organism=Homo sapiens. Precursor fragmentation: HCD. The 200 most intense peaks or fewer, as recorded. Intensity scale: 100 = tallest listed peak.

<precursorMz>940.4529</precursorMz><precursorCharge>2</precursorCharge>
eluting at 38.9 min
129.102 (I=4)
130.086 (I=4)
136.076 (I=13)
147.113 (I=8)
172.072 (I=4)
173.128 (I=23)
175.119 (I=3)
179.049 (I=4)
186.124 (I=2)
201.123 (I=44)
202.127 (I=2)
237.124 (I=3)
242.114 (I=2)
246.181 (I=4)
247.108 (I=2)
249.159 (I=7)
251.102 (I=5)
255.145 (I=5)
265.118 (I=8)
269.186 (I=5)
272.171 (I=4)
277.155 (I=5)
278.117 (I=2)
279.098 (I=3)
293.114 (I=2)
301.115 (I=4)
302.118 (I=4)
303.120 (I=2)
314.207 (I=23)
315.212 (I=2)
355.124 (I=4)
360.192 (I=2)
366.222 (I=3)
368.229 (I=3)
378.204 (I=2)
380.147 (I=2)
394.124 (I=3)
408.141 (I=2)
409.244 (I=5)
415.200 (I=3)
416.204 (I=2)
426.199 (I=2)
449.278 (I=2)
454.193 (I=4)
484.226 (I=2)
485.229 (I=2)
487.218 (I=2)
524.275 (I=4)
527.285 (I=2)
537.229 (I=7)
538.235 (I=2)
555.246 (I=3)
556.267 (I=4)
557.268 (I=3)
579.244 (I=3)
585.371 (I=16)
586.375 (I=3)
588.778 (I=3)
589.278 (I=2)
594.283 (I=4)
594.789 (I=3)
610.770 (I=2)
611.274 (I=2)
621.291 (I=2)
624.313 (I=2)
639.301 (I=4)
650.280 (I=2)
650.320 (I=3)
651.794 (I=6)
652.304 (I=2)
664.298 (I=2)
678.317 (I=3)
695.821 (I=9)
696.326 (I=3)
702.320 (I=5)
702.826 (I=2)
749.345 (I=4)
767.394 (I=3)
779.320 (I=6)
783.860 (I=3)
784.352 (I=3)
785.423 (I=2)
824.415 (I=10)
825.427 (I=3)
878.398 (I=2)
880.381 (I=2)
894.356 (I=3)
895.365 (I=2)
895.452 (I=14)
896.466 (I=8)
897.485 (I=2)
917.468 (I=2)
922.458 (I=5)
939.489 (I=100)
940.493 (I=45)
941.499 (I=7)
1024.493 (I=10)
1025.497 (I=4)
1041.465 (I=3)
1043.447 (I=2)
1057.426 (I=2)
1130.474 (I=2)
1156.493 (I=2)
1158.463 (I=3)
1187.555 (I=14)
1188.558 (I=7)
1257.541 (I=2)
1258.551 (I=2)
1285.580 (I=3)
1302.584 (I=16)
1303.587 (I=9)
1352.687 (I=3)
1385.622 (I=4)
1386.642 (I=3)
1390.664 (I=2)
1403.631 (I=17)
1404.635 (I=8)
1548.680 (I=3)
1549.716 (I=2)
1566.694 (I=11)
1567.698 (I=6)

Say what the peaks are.
y1 at 147.113, y2 at 246.181, y3 at 409.244, y4 at 524.275, y5 at 639.301, y6 at 767.394, y7 at 824.415, y8 at 895.452, y9 at 1024.493, y10 at 1187.555, y10 2+ at 594.283, y11 at 1302.584, y11 2+ at 651.794, y12 at 1403.631, y12 2+ at 702.320, y13 at 1566.694, b2 at 201.123, b3 at 314.207, y1-H2O at 129.102, y1-NH3 at 130.086, y5-H2O at 621.291, y12-H2O at 1385.622, y13-H2O at 1548.680, a2 at 173.128, internal-GK at 186.124, internal-YT-CO at 237.124, internal-YT-H2O at 247.108, internal-IY-CO at 249.159, internal-N[+0.9840]Y-CO at 251.102, internal-YT at 265.118, internal-IY at 277.155, internal-N[+0.9840]Y at 279.098, internal-YE at 293.114, internal-IYT-H2O at 360.192, internal-IYT at 378.204, internal-YTN[+0.9840] at 380.147, internal-DDY at 394.124, internal-N[+0.9840]YE at 408.141, immonium Y at 136.076, b2 M+1 at 202.127, b3 M+1 at 315.212, y10 2+ M+1 at 594.789, y12 2+ M+1 at 702.826, y9 M+1 at 1025.497, y10 M+1 at 1188.558, y11 M+1 at 1303.587, y12 M+1 at 1404.635, y13 M+1 at 1567.698

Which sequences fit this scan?
SLIYTN[+0.9840]YEAGKDDYVK 0.99

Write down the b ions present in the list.
b2 and b3.

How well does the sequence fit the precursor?
The theoretical value, m/z 940.4516, yields a relative error of +1.3 ppm.